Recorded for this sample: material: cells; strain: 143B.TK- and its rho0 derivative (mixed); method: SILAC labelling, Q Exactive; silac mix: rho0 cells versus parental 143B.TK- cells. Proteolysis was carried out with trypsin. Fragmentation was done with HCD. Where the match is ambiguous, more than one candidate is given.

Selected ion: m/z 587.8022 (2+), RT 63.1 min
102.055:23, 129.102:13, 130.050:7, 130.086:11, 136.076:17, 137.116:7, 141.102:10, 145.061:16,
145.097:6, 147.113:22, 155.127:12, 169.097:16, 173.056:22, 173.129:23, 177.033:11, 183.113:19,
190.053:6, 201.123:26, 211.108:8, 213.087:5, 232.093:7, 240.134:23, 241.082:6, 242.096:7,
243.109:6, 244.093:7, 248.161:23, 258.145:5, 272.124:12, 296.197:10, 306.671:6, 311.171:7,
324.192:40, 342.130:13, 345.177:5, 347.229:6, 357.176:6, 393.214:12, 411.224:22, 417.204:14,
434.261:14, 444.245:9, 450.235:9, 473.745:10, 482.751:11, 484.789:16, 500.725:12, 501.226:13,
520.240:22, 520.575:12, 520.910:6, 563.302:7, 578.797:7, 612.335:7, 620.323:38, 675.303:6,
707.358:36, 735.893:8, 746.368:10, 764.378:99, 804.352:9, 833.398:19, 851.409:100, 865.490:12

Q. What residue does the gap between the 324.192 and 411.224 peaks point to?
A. Subtraction gives 87.032, which matches the residue mass of serine (S) (87.032).

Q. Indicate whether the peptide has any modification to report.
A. Yes, as follows: cyclisation to pyroglutamate on the N-terminus.

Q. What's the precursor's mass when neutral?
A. The expression (m/z − 1.00728) × 2 evaluates to 1173.590 Da.

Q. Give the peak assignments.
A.
- y9, 851.409
- y8, 764.378
- b3, 324.192
- y6, 620.323
- y7, 707.358
- int. LS, 201.123
- imm. E, 102.055
- int. LS-CO, 173.129
- int. LSG-H2O, 240.134
- y2, 248.161
- b4, 411.224
- y1, 147.113
- y9-H2O, 833.398
- a2, 183.113
- int. SG, 145.061
- y9-H2O^2, 417.204
- y4, 434.261
- y1-H2O, 129.102
- b4-H2O, 393.214
- y10^2, 482.751
- y1-NH3, 130.086
- a3, 296.197
- y10-H2O^2, 473.745
- y8-H2O, 746.368
- b5-H2O, 450.235
- b2, 211.108
- y5, 563.302
- int. SGS, 232.093
- precursor-H2O^2, 578.797
- y3, 347.229
- y7-H2O^2, 345.177
- int. LSG, 258.145

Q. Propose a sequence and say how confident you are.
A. (pyro)-QVLSGSGESVTK (very strong, 99%)

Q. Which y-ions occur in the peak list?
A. y1, y2, y3, y4, y5, y6, y7, y8, y9 and y10.

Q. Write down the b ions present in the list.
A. b2, b3 and b4.